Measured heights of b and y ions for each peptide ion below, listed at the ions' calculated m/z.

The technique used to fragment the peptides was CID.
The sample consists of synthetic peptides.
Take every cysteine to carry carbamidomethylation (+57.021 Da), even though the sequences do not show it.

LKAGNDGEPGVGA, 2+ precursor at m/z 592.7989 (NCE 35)
242.186 ... 7% (b2)
246.145 ... 3% (y3)
300.161 ... 1% (b6^2)
303.166 ... 1% (y4)
313.223 ... 1% (b3)
370.245 ... 1% (b4)
393.193 ... 1% (b8^2)
400.219 ... 98% (y5)
470.230 ... 1% (b10^2)
484.288 ... 4% (b5)
519.764 ... 77% (b11^2)
529.262 ... 2% (y6)
536.257 ... 1% (y12^2)
548.275 ... 21% (b12^2)
586.283 ... 1% (y7)
599.315 ... 2% (b6)
656.336 ... 4% (b7)
701.310 ... 2% (y8)
785.379 ... 100% (b8)
815.353 ... 1% (y9)
872.374 ... 2% (y10)
882.432 ... 2% (b9)
939.453 ... 7% (b10)
943.412 ... 21% (y11)
1038.521 ... 21% (b11)
1071.506 ... 1% (y12)
1095.543 ... 1% (b12)

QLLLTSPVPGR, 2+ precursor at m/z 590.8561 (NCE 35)
175.119 ... 2% (y1)
232.140 ... 1% (y2)
242.150 ... 15% (b2)
306.677 ... 1% (y6^2)
329.193 ... 96% (y3)
355.234 ... 35% (b3)
357.201 ... 1% (y7^2)
413.743 ... 2% (y8^2)
428.262 ... 3% (y4)
468.318 ... 26% (b4)
470.285 ... 5% (y9^2)
525.314 ... 93% (y5)
569.366 ... 23% (b5)
612.346 ... 86% (y6)
656.398 ... 21% (b6)
713.394 ... 100% (y7)
753.451 ... 1% (b7)
826.478 ... 51% (y8)
852.519 ... 35% (b8)
939.562 ... 41% (y9)
949.572 ... 1% (b9)
1006.593 ... 2% (b10)
1052.646 ... 1% (y10)

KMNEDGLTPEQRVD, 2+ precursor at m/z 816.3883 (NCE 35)
233.113 ... 1% (y2)
260.143 ... 1% (b2)
374.186 ... 1% (b3)
389.214 ... 4% (y3)
445.208 ... 1% (b8^2)
479.254 ... 1% (y8^2)
493.734 ... 1% (b9^2)
503.228 ... 3% (b4)
517.273 ... 26% (y4)
558.255 ... 1% (b10^2)
565.278 ... 1% (y10^2)
618.255 ... 48% (b5)
622.285 ... 1% (b11^2)
646.315 ... 4% (y5)
675.277 ... 2% (b6)
686.821 ... 2% (y12^2)
700.335 ... 19% (b12^2)
743.368 ... 100% (y6)
749.870 ... 43% (b13^2)
752.341 ... 8% (y13^2)
788.361 ... 22% (b7)
844.416 ... 43% (y7)
889.408 ... 33% (b8)
957.500 ... 6% (y8)
986.461 ... 1% (b9)
1014.521 ... 91% (y9)
1115.504 ... 18% (b10)
1129.548 ... 21% (y10)
1243.562 ... 3% (b11)
1258.591 ... 7% (y11)
1372.634 ... 15% (y12)
1399.663 ... 1% (b12)
1503.674 ... 10% (y13)

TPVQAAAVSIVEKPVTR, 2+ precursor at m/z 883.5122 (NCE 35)
276.167 ... 1% (y2)
298.176 ... 3% (b3)
375.235 ... 1% (y3)
426.235 ... 7% (b4)
471.293 ... 1% (y8^2)
472.288 ... 47% (y4)
497.272 ... 9% (b5)
564.343 ... 1% (y10^2)
568.309 ... 11% (b6)
599.861 ... 4% (y11^2)
600.383 ... 57% (y5)
635.380 ... 2% (y12^2)
639.346 ... 14% (b7)
647.872 ... 1% (b13^2)
670.898 ... 4% (y13^2)
696.398 ... 1% (b14^2)
729.425 ... 31% (y6)
738.414 ... 26% (b8)
745.932 ... 1% (b15^2)
796.456 ... 1% (b16^2)
825.446 ... 5% (b9)
828.494 ... 51% (y7)
832.988 ... 12% (y16^2)
938.531 ... 7% (b10)
941.578 ... 26% (y8)
1028.610 ... 100% (y9)
1037.599 ... 8% (b11)
1127.678 ... 49% (y10)
1166.642 ... 11% (b12)
1198.715 ... 46% (y11)
1269.753 ... 37% (y12)
1294.737 ... 7% (b13)
1340.790 ... 25% (y13)
1391.789 ... 1% (b14)
1468.848 ... 8% (y14)
1567.917 ... 3% (y15)
1591.905 ... 4% (b16)

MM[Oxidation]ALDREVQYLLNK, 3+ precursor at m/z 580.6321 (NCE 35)
244.166 ... 1% (y4^2)
261.156 ... 2% (y2)
279.083 ... 7% (b2)
325.697 ... 1% (y5^2)
350.120 ... 3% (b3)
367.670 ... 1% (b6^2)
374.240 ... 3% (y3)
389.727 ... 1% (y6^2)
432.191 ... 4% (b7^2)
439.261 ... 1% (y7^2)
463.204 ... 2% (b4)
481.725 ... 4% (b8^2)
487.324 ... 3% (y4)
545.755 ... 8% (b9^2)
627.286 ... 6% (b10^2)
639.346 ... 9% (y10^2)
650.387 ... 9% (y5)
683.828 ... 3% (b11^2)
695.888 ... 16% (y11^2)
731.407 ... 100% (y12^2)
734.332 ... 1% (b6)
740.370 ... 3% (b12^2)
778.446 ... 8% (y6)
797.392 ... 2% (b13^2)
804.924 ... 31% (y13^2)
863.375 ... 2% (b7)
877.514 ... 1% (y7)
962.443 ... 2% (b8)
1006.557 ... 1% (y8)
1090.502 ... 1% (b9)
1253.565 ... 1% (b10)
1366.649 ... 1% (b11)

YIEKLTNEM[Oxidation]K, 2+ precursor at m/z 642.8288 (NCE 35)
277.155 ... 39% (b2)
294.148 ... 33% (y2)
319.644 ... 1% (y5^2)
324.192 ... 1% (b5^2)
376.186 ... 1% (y6^2)
406.197 ... 26% (b3)
423.191 ... 7% (y3)
431.737 ... 2% (b7^2)
440.234 ... 7% (y7^2)
496.258 ... 52% (b8^2)
504.755 ... 53% (y8^2)
534.292 ... 17% (b4)
537.234 ... 26% (y4)
561.297 ... 31% (y9^2)
569.776 ... 4% (b9^2)
638.281 ... 1% (y5)
647.376 ... 13% (b5)
748.424 ... 19% (b6)
751.365 ... 100% (y6)
862.467 ... 20% (b7)
879.460 ... 63% (y7)
991.509 ... 58% (b8)
1008.503 ... 90% (y8)
1121.587 ... 5% (y9)
1138.545 ... 13% (b9)

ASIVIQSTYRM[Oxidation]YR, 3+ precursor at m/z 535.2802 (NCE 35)
159.076 ... 2% (b2)
175.119 ... 3% (y1)
243.112 ... 1% (y3^2)
272.160 ... 10% (b3)
321.163 ... 1% (y4^2)
338.182 ... 1% (y2)
371.229 ... 17% (b4)
402.695 ... 4% (y5^2)
453.219 ... 8% (y6^2)
484.313 ... 10% (b5)
485.218 ... 4% (y3)
496.735 ... 9% (y7^2)
560.764 ... 22% (y8^2)
612.372 ... 3% (b6)
617.306 ... 74% (y9^2)
641.319 ... 1% (y4)
666.840 ... 100% (y10^2)
699.404 ... 3% (b7)
723.382 ... 76% (y11^2)
766.898 ... 11% (y12^2)
800.451 ... 2% (b8)
804.382 ... 1% (y5)
905.430 ... 1% (y6)
1119.616 ... 1% (b10)

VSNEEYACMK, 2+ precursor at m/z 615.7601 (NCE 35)
187.108 ... 7% (b2)
278.153 ... 20% (y2)
301.151 ... 6% (b3)
401.167 ... 9% (y6^2)
430.193 ... 33% (b4)
438.184 ... 58% (y3)
509.221 ... 71% (y4)
522.710 ... 88% (y8^2)
559.236 ... 55% (b5)
566.226 ... 28% (y9^2)
672.284 ... 100% (y5)
722.299 ... 16% (b6)
793.336 ... 20% (b7)
801.327 ... 93% (y6)
930.370 ... 35% (y7)
953.367 ... 19% (b8)
1044.412 ... 66% (y8)
1084.407 ... 17% (b9)
1131.445 ... 29% (y9)

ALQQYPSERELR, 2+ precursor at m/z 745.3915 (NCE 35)
288.203 ... 53% (y2)
313.187 ... 5% (b3)
395.214 ... 1% (y6^2)
417.246 ... 10% (y3)
441.246 ... 5% (b4)
443.741 ... 3% (y7^2)
525.272 ... 8% (y8^2)
573.347 ... 22% (y4)
589.302 ... 6% (y9^2)
601.794 ... 1% (b10^2)
604.309 ... 14% (b5)
653.331 ... 13% (y10^2)
701.362 ... 4% (b6)
702.389 ... 2% (y5)
709.873 ... 5% (y11^2)
788.394 ... 1% (b7)
789.421 ... 2% (y6)
886.474 ... 20% (y7)
917.436 ... 5% (b8)
1049.537 ... 6% (y8)
1073.537 ... 6% (b9)
1177.596 ... 2% (y9)
1202.580 ... 100% (b10)
1315.664 ... 30% (b11)